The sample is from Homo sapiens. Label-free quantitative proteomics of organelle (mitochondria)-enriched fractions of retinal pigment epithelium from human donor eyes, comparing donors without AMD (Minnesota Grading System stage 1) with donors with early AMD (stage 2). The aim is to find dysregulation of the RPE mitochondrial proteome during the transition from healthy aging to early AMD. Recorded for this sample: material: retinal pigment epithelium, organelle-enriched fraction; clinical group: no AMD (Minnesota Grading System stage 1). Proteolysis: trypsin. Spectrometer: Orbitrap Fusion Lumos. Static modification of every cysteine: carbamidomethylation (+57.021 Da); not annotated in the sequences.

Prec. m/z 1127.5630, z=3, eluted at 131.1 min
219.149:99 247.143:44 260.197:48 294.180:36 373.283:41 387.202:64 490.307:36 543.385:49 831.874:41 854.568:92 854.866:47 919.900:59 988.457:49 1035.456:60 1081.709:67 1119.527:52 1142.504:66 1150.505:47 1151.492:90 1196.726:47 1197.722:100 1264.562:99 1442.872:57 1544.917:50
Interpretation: FVSAIEGM(ox)HPNQEDHETFVDINPLTGIILK, high, 90%
Modifications: oxidation on M8
Elemental formula: C151H234N38O48S
Monoisotopic mass: 3379.6758 Da
Precursor mass error: -2.6 ppm
Organism: Homo sapiens
Residues whose order the peaks leave open: F1-V2, S3-H9, P10-H15, E16-T17, F18-V19, I21-N22, P23-T25, G26-I27, L29-K30
Peak annotations: 260.197 (y2); 373.283 (y3); 543.385 (y5); 854.568 (y8); 1081.709 (y10); 1196.726 (y11); 1442.872 (y13); 247.143 (b2); 988.457 (b9); 854.866 (b15(2+)); 1150.505 (b20(2+)); 387.202 (b4-H2O); 219.149 (a2)